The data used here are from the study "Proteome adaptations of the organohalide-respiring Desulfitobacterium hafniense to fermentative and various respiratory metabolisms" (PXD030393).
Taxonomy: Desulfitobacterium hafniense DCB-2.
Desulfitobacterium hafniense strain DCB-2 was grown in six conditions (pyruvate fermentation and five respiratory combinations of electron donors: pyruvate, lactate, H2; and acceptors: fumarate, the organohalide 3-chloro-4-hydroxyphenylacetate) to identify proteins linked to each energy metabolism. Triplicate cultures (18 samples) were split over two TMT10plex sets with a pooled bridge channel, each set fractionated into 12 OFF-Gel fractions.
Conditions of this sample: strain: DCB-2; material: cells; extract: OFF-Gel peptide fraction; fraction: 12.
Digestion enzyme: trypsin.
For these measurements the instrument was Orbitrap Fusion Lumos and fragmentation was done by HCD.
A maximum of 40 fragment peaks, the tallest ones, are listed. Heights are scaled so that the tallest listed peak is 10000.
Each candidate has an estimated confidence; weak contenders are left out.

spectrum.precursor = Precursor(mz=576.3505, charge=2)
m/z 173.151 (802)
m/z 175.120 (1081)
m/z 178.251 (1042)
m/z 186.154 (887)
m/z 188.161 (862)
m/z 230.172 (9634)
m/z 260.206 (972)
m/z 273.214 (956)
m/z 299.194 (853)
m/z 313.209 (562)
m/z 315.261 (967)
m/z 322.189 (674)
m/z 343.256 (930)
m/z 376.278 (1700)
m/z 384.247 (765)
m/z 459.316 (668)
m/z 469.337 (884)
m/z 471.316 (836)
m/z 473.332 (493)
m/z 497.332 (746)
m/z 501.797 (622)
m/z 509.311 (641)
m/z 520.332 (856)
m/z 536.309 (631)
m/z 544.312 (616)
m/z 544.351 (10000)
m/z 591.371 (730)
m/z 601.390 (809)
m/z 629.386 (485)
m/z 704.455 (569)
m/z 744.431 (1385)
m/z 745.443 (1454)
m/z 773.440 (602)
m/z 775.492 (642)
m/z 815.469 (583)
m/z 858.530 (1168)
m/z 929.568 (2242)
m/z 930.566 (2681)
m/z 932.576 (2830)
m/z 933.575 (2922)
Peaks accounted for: y1+ +K[+229.1629] = 376.278 | y3+ +SG = 520.332 | y4+ +A = 591.371 | y5+ +L = 704.455 | y6+ +A = 775.492 | b2-CH4SO+ = 384.247 | b3-CH4SO+ = 497.332 | prec-CH4SO++ = 544.351 | intact tag = 230.172
Potential peptides:
* [+229.1629]-M[+15.9949]ALASGK[+229.1629] (0.90)
Share of listed intensity explained: 44%
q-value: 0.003
Source protein: CO dehydrogenase/acetyl-CoA synthase delta subunit, TIM barrel (Dhaf_2796, B8FXA1)
Protein positions: 30-36
Neutral mass: 1150.686 Da
Peptide ends: one end was not made by the enzyme
Order not fixed by the main ion series: S5-G6